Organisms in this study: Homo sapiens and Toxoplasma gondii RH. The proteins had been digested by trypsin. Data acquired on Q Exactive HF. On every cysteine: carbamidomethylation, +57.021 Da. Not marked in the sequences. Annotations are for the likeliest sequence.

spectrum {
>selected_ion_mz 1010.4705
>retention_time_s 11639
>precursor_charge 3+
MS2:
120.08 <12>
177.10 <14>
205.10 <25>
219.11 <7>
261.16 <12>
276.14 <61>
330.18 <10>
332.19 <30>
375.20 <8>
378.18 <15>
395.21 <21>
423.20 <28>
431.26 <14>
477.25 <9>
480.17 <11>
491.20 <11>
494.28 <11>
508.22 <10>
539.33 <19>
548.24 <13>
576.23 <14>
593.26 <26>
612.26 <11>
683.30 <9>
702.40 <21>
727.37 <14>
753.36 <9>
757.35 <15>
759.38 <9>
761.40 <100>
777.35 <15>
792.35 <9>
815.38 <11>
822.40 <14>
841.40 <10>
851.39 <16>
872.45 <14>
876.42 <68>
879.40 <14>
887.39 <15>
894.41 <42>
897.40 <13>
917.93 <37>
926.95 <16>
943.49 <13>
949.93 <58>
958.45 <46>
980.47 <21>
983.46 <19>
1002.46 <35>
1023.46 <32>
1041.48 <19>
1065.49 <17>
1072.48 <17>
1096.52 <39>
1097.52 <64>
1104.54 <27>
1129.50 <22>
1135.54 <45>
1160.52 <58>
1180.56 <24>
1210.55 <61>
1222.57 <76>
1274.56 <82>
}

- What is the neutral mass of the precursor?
  Result 3028.390 Da; calc: (m/z − 1.00728) × 3.

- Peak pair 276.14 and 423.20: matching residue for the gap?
  Spacing 147.06 -> phenylalanine (F), residue mass 147.07.

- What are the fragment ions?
  120.08,imm(F)
177.10,a2
205.10,b2
219.11,int FA
261.16,y2
276.14,b3
332.19,y3
395.21,a4
423.20,b4
431.26,y4
480.17,int SYDN
761.40,y7
815.38,y15++
876.42,y8
887.39,b8
894.41,y17++
949.93,y18-NH3++
958.45,y18++
1023.46,y9
1096.52,b10-H2O
1160.52,y10
1274.56,y11

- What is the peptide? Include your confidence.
  GFAFVSYDNIQSAANAVNHM(+15.99)N(+0.98)GCLVANK, probability 0.99

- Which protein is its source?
  RNA recognition motif domain-containing protein (BN1205_015220, B9PGV5, Toxoplasma gondii), residues 450 to 477.

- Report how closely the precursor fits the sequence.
  m/z (calc) = 1010.4675; error = +2.9 ppm.

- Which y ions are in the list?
  y2, y3, y4, y7, y8, y9, y10, y11, y15, y17 and y18.